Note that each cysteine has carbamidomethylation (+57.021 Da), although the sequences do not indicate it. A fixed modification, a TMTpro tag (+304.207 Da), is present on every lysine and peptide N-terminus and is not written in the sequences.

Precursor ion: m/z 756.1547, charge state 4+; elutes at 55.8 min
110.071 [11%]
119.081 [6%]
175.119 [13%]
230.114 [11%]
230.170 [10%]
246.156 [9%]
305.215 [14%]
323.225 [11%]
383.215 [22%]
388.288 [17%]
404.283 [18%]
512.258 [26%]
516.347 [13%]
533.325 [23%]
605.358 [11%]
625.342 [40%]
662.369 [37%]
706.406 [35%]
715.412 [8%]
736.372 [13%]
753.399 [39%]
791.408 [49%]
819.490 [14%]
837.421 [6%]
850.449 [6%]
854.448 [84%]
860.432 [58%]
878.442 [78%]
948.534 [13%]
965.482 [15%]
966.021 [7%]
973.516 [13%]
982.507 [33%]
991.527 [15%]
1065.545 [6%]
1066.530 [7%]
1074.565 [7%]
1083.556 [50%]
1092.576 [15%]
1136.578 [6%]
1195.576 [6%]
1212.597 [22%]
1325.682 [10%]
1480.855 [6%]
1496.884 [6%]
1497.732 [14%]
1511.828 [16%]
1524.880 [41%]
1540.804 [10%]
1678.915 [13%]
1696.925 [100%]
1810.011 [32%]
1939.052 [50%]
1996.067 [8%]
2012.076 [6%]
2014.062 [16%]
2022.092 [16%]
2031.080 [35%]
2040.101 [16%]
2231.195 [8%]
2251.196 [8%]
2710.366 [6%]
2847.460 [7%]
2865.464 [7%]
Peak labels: immonium H 110.071 | y1 175.119 | internal-TQ 230.114 | y2 246.156 | whole tag 305.215 | y3 383.215 | b1 404.283 | y4 512.258 | b2 533.325 | internal-KGD 605.358 | y5 625.342 | b3 662.369 | internal-TKGD 706.406 | y6-NH3 736.372 | y6 753.399 | b4 791.408 | y7-NH3 837.421 | a5 850.449 | y7 854.448 | b5-H2O 860.432 | b5 878.442 | y8-NH3 965.482 | b6-H2O 973.516 | y8 982.507 | b6 991.527 | y9-H2O 1065.545 | y9-NH3 1066.530 | b7-H2O 1074.565 | y9 1083.556 | b7 1092.576 | y10-NH3 1195.576 | y10 1212.597 | y11 1325.682 | a8 1496.884 | y13 1497.732 | b8 1524.880 | b10-H2O 1678.915 | b10 1696.925 | b11 1810.011 | b12 1939.052 | y15-NH3 2014.062 | b13-H2O 2022.092 | y15 2031.080 | b13 2040.101 | y17 2231.195 | b15-H2O 2251.196
Best hit: VEEESITKGDLETQTQLEHAR - 0.99
Theoretical neutral mass: 3020.5912 Da; Bonds covered: 19 of 20; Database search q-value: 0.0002; Protein's organism: Rattus norvegicus; Order taken from the database: G9-D10

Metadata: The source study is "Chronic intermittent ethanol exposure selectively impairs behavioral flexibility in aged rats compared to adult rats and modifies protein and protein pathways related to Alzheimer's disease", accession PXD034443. The sample comes from Rattus norvegicus. Protease used: trypsin. Mass spectrometer used: Q Exactive HF.